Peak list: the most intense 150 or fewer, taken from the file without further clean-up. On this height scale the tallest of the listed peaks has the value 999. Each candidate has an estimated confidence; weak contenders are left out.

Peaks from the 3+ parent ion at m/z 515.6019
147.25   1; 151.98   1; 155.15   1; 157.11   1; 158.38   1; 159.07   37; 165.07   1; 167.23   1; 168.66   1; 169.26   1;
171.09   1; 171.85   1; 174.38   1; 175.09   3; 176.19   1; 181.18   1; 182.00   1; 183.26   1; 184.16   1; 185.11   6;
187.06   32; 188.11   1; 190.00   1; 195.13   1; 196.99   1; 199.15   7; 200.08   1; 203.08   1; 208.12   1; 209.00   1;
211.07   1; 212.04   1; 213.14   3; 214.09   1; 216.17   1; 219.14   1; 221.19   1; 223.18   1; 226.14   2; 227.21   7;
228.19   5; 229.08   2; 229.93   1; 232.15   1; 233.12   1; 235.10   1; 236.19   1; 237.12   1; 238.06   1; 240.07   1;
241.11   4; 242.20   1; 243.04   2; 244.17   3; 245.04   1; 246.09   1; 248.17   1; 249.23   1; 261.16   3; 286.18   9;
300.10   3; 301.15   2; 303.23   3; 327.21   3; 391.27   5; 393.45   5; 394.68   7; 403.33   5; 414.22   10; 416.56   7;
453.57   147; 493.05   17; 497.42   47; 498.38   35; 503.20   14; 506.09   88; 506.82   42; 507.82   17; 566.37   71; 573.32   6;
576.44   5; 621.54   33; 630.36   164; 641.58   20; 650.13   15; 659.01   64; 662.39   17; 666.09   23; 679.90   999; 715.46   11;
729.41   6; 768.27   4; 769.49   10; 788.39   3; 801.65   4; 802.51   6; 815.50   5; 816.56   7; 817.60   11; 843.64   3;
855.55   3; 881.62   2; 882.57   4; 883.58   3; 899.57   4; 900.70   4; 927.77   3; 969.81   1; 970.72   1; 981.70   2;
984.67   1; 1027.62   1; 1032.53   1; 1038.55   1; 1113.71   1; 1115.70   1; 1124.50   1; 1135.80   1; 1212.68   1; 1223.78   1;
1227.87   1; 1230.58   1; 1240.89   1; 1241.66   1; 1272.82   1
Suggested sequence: SVVQVEDNIEREK (prob. 0.90)
PTMs: none | Elemental formula: C64H109N19O25 | Mass error: -0.2 ppm | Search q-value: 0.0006 | From protein: Protein translocase subunit SecA 1 (secA1, A6QF62) | Residues: 781-793 | Species: Staphylococcus aureus | Observed mass: 1543.784 Da
Peak identities:
y9^2	566.37
y10^2 +Q	630.36
y11^2 +V	679.90
y11^3	453.57
b2 +SV	187.06
y10-H2O^2	621.54
a2	159.07

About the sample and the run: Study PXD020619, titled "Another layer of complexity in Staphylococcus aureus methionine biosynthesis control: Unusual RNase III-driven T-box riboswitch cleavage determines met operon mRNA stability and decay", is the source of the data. Sampled organism(s): Staphylococcus aureus subsp. aureus str. Newman. Protease for the digest: trypsin. MS2 resolution: low (0.5 m/z tolerance).